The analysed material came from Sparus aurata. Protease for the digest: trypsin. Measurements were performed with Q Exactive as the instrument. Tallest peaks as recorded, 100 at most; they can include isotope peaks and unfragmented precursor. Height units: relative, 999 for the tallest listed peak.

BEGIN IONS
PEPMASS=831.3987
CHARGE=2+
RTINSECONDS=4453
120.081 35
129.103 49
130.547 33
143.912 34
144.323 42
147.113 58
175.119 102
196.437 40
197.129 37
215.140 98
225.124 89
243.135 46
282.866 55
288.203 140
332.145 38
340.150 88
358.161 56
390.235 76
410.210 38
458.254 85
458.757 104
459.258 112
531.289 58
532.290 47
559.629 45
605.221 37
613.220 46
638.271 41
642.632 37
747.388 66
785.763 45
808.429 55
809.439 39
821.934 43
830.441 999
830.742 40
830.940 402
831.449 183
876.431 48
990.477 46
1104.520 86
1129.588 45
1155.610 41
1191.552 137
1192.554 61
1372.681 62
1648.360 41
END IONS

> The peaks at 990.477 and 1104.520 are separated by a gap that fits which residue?
The peaks are 114.043 apart, matching asparagine (N) with residue mass 114.043.

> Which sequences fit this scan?
ELDLSNNELQ(deam)DSGVK [good]

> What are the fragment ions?
129.103 = y1-H2O; 147.113 = y1; 215.140 = a2; 225.124 = b2-H2O; 243.135 = b2; 340.150 = b3-H2O; 358.161 = b3; 390.235 = y4; 747.388 = y7; 876.431 = y8; 990.477 = y9; 1104.520 = y10; 1191.552 = y11; 1192.554 = y11 13C

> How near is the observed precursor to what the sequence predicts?
We calculate m/z 831.3969, so the error is +2.2 ppm.

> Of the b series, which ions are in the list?
b2 and b3.

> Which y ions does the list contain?
y1, y4, y7, y8, y9, y10 and y11.

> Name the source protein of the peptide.
Si:zfos-364h11.2 (A0A671VGD9), residues 1023 to 1037; number of other genes with the same peptide: 6.